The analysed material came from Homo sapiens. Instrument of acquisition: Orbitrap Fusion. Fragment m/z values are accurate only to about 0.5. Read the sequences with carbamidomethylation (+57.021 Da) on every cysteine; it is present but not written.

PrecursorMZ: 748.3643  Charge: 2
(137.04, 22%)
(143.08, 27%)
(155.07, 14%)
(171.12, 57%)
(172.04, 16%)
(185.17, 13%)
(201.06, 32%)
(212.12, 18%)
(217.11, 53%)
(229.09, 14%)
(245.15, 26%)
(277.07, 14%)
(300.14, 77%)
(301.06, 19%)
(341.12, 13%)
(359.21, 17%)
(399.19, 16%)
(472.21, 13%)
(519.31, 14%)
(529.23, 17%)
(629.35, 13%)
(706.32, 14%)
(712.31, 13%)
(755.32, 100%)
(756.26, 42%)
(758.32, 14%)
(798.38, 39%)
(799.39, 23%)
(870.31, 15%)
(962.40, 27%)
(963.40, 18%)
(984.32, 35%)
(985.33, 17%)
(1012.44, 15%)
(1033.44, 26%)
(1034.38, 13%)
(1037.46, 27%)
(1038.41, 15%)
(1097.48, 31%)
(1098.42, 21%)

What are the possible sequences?
VAEVLNDPENMEK[+8.0142], probability 0.99

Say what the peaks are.
y1 155.07
y4 529.23
y6 755.32
y7 870.31
y8 984.32
y9 1097.48
b2 171.12
b3 300.14
b4 399.19
y1-H2O 137.04
a2 143.08
y6 13C 756.26
y8 13C 985.33
y9 13C 1098.42

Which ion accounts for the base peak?
The signal at m/z 755.32 corresponds to y6, namely the last 6 residues (PENMEK), charge 1+.

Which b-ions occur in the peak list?
b2, b3 and b4.

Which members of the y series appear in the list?
y1, y4, y6, y7, y8 and y9.

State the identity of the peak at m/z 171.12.
The signal at m/z 171.12 corresponds to b2, namely the first 2 residues (VA), charge 1+.